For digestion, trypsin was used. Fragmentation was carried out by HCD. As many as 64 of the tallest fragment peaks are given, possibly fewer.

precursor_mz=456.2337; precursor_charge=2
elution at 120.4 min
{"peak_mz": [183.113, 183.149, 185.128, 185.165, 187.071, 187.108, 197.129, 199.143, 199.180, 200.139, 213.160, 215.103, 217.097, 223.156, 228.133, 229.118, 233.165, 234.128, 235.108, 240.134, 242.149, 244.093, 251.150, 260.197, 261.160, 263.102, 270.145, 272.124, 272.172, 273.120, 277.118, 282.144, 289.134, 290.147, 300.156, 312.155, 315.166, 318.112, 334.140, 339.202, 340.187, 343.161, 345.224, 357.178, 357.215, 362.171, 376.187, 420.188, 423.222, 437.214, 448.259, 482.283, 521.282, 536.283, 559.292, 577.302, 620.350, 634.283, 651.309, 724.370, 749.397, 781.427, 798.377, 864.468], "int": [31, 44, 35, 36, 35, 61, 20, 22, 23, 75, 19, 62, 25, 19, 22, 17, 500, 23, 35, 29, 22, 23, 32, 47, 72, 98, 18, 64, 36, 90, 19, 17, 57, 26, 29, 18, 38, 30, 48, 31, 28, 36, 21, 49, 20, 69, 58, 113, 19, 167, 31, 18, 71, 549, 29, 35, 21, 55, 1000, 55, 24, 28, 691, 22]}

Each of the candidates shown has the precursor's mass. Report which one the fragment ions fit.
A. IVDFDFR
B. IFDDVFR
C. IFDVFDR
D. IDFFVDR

C - IFDVFDR. Matched b and y ions stand at 3 for A, 5 for B, 7 for C and 5 for D.

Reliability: 99%
Fragment assignments: 187.108 [internal-DV-CO], 215.103 [internal-DV], 233.165 [a2], 235.108 [internal-FD-CO], 261.160 [b2], 263.102 [internal-FD], 273.120 [y2-NH3], 290.147 [y2], 362.171 [internal-FDV], 376.187 [b3], 420.188 [y3-NH3], 437.214 [y3], 536.283 [y4], 634.283 [y5-NH3], 651.309 [y5], 798.377 [y6]